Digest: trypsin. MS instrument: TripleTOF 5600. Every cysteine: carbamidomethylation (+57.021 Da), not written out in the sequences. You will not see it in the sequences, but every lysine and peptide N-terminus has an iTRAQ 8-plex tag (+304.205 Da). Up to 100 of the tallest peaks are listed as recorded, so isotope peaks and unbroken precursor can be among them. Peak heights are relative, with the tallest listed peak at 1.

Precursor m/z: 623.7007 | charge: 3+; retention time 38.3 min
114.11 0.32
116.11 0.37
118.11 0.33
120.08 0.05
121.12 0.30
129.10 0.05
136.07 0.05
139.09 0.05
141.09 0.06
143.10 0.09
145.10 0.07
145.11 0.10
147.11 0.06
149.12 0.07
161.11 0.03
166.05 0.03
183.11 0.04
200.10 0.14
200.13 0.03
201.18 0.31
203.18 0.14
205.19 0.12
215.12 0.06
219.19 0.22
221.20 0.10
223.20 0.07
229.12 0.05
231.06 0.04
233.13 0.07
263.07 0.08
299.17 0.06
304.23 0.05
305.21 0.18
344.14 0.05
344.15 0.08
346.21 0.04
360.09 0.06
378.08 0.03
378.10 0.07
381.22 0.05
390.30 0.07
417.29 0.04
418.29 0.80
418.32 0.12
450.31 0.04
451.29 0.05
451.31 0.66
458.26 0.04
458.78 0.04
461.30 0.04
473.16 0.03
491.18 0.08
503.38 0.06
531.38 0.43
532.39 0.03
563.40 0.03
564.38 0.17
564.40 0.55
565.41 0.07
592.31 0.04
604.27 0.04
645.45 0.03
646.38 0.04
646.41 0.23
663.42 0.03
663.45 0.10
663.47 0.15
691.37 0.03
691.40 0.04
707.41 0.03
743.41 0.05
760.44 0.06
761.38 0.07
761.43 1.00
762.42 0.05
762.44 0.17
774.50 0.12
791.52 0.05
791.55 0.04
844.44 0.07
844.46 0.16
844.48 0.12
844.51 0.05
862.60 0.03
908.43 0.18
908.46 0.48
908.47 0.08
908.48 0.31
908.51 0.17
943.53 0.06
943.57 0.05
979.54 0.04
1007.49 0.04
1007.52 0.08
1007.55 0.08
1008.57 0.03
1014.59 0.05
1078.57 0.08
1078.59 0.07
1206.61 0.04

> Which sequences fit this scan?
LIDDM[Oxidation]VAQVLK - almost certain

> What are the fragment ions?
tag reporter at 114.11, tag reporter at 116.11, tag reporter at 118.11, tag reporter at 121.12, internal AQ at 200.10, internal DD at 231.06, internal DM[Oxidation] at 263.07, cleaved tag at 305.21, a1 at 390.30, b1 at 418.29, y1 at 451.31, internal IDDM[Oxidation] at 491.18, a2 at 503.38, b2 at 531.38, y2 at 564.40, b3 at 646.41, y3 at 663.47, b4-18 at 743.41, b4 at 761.43, b4 13C at 762.44, y4-17 at 774.50, y4 at 791.52, b5-64 at 844.46, b5 at 908.47, b6-64 at 943.53, a6 at 979.54, b6 at 1007.55, b7 at 1078.57, b8 at 1206.61

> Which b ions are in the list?
b1, b2, b3, b4, b5, b6, b7 and b8.

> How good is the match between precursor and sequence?
The theoretical value, m/z 623.7040, yields a relative error of -5.3 ppm.

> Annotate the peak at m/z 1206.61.
m/z 1206.61 corresponds to b8, i.e. the first 8 residues (LIDDMVAQ), charge 1+.